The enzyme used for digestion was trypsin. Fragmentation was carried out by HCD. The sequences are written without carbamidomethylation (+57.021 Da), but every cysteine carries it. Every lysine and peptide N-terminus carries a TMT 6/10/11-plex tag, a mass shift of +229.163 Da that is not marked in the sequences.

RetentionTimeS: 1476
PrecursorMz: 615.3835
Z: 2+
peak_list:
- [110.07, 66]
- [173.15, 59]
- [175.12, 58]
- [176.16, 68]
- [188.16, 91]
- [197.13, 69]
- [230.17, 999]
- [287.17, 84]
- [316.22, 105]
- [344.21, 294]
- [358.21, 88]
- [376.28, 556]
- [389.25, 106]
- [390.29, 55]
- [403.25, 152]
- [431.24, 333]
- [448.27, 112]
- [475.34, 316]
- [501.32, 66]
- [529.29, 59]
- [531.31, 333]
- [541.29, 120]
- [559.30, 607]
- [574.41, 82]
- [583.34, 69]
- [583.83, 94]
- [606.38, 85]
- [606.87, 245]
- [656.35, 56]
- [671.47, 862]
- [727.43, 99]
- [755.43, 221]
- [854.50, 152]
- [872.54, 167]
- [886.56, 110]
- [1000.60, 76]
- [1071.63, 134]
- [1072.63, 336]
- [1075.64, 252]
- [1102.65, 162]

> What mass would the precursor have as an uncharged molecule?
The m/z less the proton mass (1.00728), all multiplied by 2, is 1228.752 Da.

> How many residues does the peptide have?
It contains 7 residues.

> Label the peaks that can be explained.
376.28 -> y1, 475.34 -> y2, 574.41 -> y3, 671.47 -> y4, 886.56 -> y6, 344.21 -> b1, 431.24 -> b2, 559.30 -> b3, 656.35 -> b4, 755.43 -> b5, 854.50 -> b6, 541.29 -> b3-H2O, 316.22 -> a1, 403.25 -> a2, 531.31 -> a3, 727.43 -> a5, 606.38 -> parent-H2O²⁺, 606.87 -> parent-NH3²⁺, 197.13 -> PV internal, 230.17 -> whole tag

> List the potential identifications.
1) NSQPVVK (99%)